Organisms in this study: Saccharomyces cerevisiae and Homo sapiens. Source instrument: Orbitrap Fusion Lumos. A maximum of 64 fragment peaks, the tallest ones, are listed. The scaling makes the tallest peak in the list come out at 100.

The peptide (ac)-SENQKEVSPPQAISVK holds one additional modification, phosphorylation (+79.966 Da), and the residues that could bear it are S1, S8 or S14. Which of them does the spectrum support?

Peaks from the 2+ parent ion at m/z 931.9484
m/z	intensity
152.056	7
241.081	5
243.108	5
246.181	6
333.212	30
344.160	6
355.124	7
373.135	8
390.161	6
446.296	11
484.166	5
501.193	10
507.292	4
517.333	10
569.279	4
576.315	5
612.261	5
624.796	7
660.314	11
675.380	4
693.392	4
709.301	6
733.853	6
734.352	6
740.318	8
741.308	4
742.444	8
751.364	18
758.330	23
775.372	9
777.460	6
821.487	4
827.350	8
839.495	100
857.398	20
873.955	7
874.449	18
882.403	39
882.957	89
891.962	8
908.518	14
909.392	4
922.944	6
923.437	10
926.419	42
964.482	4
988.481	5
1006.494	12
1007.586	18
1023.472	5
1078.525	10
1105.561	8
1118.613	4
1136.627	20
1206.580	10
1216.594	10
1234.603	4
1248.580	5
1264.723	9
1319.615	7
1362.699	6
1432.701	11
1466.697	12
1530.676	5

The site that agrees with y_3 at 333.212, y_4 at 446.296 and y_8 at 839.495 is S8 and not S14. The ions b_6 at 758.330, b_7 at 857.398 and y_9 at 1006.494 fit S8 and not S1. S8 bears the modification, and the peptide is (ac)-SENQKEVS(ph)PPQAISVK.

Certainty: very strong, 99%
Fragment assignments: 246.181 y_2 +VK; 333.212 y_3 +S; 446.296 y_4 +I; 517.333 y_5 +A; 742.444 y_7 +PQ; 839.495 y_8 +P; 1006.494 y_9 +S(ph); 1105.561 y_10 +V; 1234.603 y_11 +E; 1362.699 y_12 +K; 373.135 b_3 +(ac)-SEN; 501.193 b_4 +Q; 758.330 b_6 +KE; 857.398 b_7 +V; 709.301 b_12^2+; 1530.676 b_13 +I; 821.487 y_8-H2O; 908.518 y_9-H3PO4; 988.481 y_9-H2O; 1007.586 y_10-H3PO4; 1136.627 y_11-H3PO4; 1216.594 y_11-H2O; 1264.723 y_12-H3PO4; 241.081 b_2-H2O; 355.124 b_3-H2O; 484.166 b_4-NH3; 612.261 b_5-NH3; 740.318 b_6-H2O; 741.308 b_6-NH3; 926.419 b_8-H3PO4; 1023.472 b_9-H3PO4; 1248.580 b_11-H3PO4; 624.796 b_11-H3PO4^2+; 1319.615 b_12-H3PO4; 660.314 b_12-H3PO4^2+; 1432.701 b_13-H3PO4; 882.957 parent-H3PO4^2+; 922.944 parent-H2O^2+; 923.437 parent-NH3^2+; 243.108 int. NQ; 507.292 int. PPQAI